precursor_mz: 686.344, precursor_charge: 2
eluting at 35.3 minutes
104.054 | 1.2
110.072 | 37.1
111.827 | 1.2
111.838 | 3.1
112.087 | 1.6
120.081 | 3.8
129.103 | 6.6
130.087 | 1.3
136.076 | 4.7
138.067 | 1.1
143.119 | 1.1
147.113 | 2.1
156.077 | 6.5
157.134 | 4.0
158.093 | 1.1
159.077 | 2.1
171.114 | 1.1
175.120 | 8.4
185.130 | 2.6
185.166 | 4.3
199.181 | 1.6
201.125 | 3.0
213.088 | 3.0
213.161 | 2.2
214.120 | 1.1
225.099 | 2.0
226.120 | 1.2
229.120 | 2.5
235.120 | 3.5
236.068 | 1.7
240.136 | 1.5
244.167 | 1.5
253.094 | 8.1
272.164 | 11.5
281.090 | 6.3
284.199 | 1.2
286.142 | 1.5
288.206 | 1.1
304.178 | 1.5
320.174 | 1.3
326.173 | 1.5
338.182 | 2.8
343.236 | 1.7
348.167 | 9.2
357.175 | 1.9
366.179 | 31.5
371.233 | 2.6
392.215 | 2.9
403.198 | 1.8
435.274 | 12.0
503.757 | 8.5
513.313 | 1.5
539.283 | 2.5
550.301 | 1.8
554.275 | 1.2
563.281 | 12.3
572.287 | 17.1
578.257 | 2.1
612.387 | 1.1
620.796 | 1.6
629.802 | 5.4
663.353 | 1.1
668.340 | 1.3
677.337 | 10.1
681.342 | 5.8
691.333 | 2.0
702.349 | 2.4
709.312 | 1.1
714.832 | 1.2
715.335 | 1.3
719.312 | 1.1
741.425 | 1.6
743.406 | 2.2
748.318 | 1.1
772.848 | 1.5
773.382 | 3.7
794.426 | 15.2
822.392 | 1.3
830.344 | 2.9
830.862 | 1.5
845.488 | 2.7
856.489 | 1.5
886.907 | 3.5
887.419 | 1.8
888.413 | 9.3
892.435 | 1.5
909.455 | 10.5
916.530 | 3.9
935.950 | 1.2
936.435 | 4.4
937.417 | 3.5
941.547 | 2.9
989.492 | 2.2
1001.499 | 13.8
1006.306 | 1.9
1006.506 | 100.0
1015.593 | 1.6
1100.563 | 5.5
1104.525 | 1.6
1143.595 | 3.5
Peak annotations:
mz,ion
175.120,y1
288.206,y2
435.274,y3
550.301,y4
681.342,y5
794.426,y6
909.455,y7
1006.506,y8
503.757,y8^2
572.287,y9^2
629.802,y10^2
229.120,b2
366.179,b3
578.257,b5
822.392,b7
937.417,b8
158.093,y1-NH3
892.435,y7-NH3
563.281,y9-H2O^2
620.796,y10-H2O^2
348.167,b3-H2O
201.125,a2
338.182,a3
677.337,precursor-H2O^2
213.088,int(PD)
225.099,int(DH-CO)
235.120,int(HP)
253.094,int(DH)
326.173,int(PDI)
719.312,int(PDIMDF)
104.054,imm(M)
110.072,imm(H)
112.087,imm(R-NH3)
120.081,imm(F)
Assignment: IDHPDIMDFIR (near certain, 99%)
Formula: C61H94N16O18S
Backbone bonds with an ion: 10 of 10
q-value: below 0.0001
From protein: Vitamin B12-dependent ribonucleotide reductase (DVU_3379, Q725P5)
Observed mass: 1370.673 Da
Stretches of unproven order: none
Probably mixed in: TGLVLDAYFSGTK [z=2] - y1 147.113, b2 159.077, b4 371.233, y4 392.215, y5 539.283, y6 702.349, y7 773.382, y8 888.413, y9 1001.499, y10 1100.563

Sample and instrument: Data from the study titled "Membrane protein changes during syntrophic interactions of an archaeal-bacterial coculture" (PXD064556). Species in the dataset: Nitratidesulfovibrio vulgaris str. Hildenborough and Methanococcus maripaludis S2. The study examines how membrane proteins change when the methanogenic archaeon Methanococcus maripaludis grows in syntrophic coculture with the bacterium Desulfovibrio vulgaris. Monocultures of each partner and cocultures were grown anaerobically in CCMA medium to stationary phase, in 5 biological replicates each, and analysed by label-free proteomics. Sample conditions: material: whole cells; medium: CCMA medium, anaerobic, 37 °C; time: stationary phase. The enzyme used for digestion was trypsin. Recorded with HCD fragmentation (instrument: Orbitrap Exploris 480).